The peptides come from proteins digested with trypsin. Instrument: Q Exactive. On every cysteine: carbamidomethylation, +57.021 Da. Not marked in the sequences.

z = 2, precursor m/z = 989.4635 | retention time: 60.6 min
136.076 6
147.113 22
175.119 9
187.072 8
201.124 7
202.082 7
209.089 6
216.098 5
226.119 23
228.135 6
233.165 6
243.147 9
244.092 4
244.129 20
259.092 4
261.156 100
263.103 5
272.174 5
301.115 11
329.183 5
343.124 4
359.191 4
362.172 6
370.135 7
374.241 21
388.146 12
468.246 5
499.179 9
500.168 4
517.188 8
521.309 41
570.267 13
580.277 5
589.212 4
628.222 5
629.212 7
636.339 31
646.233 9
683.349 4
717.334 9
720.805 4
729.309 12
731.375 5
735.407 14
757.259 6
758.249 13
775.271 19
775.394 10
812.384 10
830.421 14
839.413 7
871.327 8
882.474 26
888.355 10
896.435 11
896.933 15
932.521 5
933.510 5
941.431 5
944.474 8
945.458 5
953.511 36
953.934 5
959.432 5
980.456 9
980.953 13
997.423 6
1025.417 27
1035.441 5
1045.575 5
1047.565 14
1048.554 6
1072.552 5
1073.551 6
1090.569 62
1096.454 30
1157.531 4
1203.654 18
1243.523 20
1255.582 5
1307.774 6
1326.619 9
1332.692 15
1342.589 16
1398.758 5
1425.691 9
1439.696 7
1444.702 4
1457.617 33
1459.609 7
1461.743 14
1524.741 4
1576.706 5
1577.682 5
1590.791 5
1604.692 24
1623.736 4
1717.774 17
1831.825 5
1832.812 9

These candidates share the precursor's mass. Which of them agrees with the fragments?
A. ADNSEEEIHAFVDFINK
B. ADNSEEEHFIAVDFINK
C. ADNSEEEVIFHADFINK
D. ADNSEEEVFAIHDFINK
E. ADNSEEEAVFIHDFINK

The answer is A.

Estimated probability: 99%
Labelled peaks: 147.113 (y1); 261.156 (y2); 374.241 (y3); 521.309 (y4); 636.339 (y5); 735.407 (y6); 882.474 (y7); 953.511 (y8); 1090.569 (y9); 1203.654 (y10); 1332.692 (y11); 1461.743 (y12); 731.375 (y12^2); 1590.791 (y13); 839.413 (y14^2); 896.435 (y15^2); 953.934 (y16^2); 187.072 (b2); 301.115 (b3); 388.146 (b4); 517.188 (b5); 646.233 (b6); 775.271 (b7); 888.355 (b8); 1025.417 (b9); 1096.454 (b10); 1243.523 (b11); 1342.589 (b12); 1457.617 (b13); 729.309 (b13^2); 1604.692 (b14); 1717.774 (b15); 1831.825 (b16); 243.147 (y2-H2O); 244.129 (y2-NH3); 1072.552 (y9-H2O); 1073.551 (y9-NH3); 1444.702 (y12-NH3); 370.135 (b4-H2O); 499.179 (b5-H2O); 500.168 (b5-NH3); 628.222 (b6-H2O); 629.212 (b6-NH3); 757.259 (b7-H2O); 758.249 (b7-NH3); 871.327 (b8-NH3); 720.805 (b13-NH3^2); 997.423 (a9); 1576.706 (a14); 980.456 (precursor-H2O^2); 980.953 (precursor-NH3^2); 202.082 (int NS); 228.135 (int IN); 259.092 (int EE); 263.103 (int DF); 362.172 (int FVD); 896.933 (y15^2 13C); 1832.812 (b16 13C)